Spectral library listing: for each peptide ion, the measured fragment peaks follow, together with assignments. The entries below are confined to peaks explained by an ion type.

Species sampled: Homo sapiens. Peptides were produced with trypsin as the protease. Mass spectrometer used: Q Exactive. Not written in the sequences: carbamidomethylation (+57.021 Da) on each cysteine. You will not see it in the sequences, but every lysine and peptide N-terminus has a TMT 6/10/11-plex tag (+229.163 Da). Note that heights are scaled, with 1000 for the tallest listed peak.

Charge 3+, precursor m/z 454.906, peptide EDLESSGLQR
[112.087,22] = Imm-R-NH3
[158.092,41] = y(1)-NH3
[175.119,167] = y(1)
[230.170,106] = tag ion
[242.149,16] = internal-LQ
[286.150,91] = y(2)-NH3
[303.177,83] = y(2)
[331.217,49] = a(1)
[359.212,110] = b(1)
[416.260,47] = y(3)
[473.282,178] = y(4)
[474.239,1000] = b(2)
[559.328,82] = a(3)
[560.314,120] = y(5)
[587.323,250] = b(3)
[629.335,20] = y(6)-H2O
[647.346,172] = y(6)
[688.370,49] = a(4)
[716.364,95] = b(4)
[758.377,22] = y(7)-H2O
[785.385,28] = b(5)-H2O
Confidence: very strong

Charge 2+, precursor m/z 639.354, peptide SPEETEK
[230.170,1000] = tag ion
[289.207,242] = a(1)
[317.202,265] = b(1)
[356.145,42] = internal-PEE
[376.275,237] = y(1)
[505.317,98] = y(2)
[515.301,50] = a(3)
[543.297,70] = b(3)
[606.365,123] = y(3)
[630.346,36] = p-H2O(2+)
[644.344,47] = a(4)
[672.339,96] = b(4)
[717.396,35] = y(4)-H2O
[735.406,92] = y(4)
[773.386,34] = b(5)
[864.450,34] = y(5)
[874.438,37] = a(6)
[902.427,64] = b(6)
[961.501,273] = y(6)
Confidence: very strong

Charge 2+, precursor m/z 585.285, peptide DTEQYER
[112.087,132] = Imm-R-NH3
[136.075,784] = Imm-Y
[158.092,270] = y(1)-NH3
[175.119,1000] = y(1)
[230.170,308] = tag ion
[231.097,88] = internal-TE
[265.118,134] = internal-YE-CO
[287.134,87] = y(2)-NH3
[293.112,76] = internal-YE
[304.160,103] = y(2)
[345.196,408] = b(1)
[359.155,73] = internal-TEQ
[418.249,141] = a(2)
[446.244,336] = b(2)
[450.197,92] = y(3)-NH3
[467.224,97] = y(3)
[547.291,257] = a(3)
[575.286,855] = b(3)
[595.282,235] = y(4)
[675.350,321] = a(4)
[703.344,784] = b(4)
[724.326,93] = y(5)
[825.371,642] = y(6)
[838.412,181] = a(5)
[866.409,126] = b(5)
Confidence: very strong

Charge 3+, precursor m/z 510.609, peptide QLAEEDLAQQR
[158.092,125] = y(1)-NH3
[175.119,315] = y(1)
[200.103,76] = internal-AQ
[201.123,133] = internal-DL-CO
[227.066,66] = internal-ED-H2O
[229.118,58] = internal-DL
[230.170,407] = tag ion
[245.076,56] = internal-ED
[286.150,155] = y(2)-NH3
[303.177,136] = y(2)
[330.233,239] = a(1)
[358.228,1000] = b(1)
[414.208,98] = y(3)-NH3
[431.235,248] = y(3)
[443.317,155] = a(2)
[471.312,842] = b(2)
[485.245,79] = y(4)-NH3
[502.272,614] = y(4)
[514.354,79] = a(3)
[542.349,552] = b(3)
[615.356,301] = y(5)
[643.396,102] = a(4)
[671.391,369] = b(4)
[730.382,179] = y(6)
[800.432,69] = b(5)
[859.426,70] = y(7)
[915.459,326] = b(6)
Confidence: very strong